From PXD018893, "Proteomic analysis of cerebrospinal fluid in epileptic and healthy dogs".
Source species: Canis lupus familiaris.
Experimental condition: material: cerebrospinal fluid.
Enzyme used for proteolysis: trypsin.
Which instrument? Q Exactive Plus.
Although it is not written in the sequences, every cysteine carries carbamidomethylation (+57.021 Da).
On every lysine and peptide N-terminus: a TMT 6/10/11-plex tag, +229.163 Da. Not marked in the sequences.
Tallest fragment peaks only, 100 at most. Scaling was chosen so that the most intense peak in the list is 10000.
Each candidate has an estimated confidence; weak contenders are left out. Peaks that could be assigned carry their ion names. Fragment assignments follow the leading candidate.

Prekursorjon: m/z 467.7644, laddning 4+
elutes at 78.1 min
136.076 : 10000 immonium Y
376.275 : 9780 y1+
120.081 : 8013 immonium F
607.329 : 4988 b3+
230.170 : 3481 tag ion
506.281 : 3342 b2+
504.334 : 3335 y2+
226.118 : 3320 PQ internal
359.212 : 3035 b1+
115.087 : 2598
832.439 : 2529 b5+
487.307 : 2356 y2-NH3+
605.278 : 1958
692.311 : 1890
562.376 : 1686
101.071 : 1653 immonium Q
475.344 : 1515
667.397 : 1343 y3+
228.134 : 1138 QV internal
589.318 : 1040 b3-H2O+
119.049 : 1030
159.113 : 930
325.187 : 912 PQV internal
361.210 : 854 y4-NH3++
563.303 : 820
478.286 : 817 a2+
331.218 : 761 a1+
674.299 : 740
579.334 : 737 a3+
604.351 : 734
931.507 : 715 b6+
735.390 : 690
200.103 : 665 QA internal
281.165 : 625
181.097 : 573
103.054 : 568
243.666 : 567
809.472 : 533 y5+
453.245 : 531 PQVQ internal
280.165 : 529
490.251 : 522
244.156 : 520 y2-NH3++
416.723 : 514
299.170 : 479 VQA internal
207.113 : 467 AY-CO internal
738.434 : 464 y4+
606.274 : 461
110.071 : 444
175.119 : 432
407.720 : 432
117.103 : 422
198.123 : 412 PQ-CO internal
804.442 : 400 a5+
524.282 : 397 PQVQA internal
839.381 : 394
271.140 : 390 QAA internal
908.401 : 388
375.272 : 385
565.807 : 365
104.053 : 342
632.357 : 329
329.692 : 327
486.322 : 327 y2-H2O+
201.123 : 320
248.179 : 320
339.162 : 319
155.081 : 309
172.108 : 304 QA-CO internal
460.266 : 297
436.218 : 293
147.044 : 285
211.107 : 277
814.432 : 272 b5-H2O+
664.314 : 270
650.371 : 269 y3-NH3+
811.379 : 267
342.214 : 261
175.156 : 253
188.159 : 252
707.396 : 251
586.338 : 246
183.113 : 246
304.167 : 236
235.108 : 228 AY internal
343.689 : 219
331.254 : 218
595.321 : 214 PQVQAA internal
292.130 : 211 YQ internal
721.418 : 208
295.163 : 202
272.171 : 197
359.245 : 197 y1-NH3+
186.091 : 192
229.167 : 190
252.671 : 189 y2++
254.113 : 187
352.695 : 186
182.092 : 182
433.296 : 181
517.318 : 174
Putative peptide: EFTPQVQAAYQK (confidence 0.99)
Modifications: only the fixed ones; Elemental formula: C80[13C]8H136N18[15N]2O24; Calculated mass: 1867.0245 Da; Precursor error: +2.1 ppm; Bond coverage: 10 of 11; Observed mass: 1867.028 Da; Residues whose order the peaks leave open: P4-Q5
Probable co-eluting peptide: MEDSFSVK, charge 3, m/z 467.59; its peaks: 475.344: y2+ | 490.251: b2+ | 562.376: y3+ | 605.278: b3+ | 692.311: b4+ | 839.381: b5+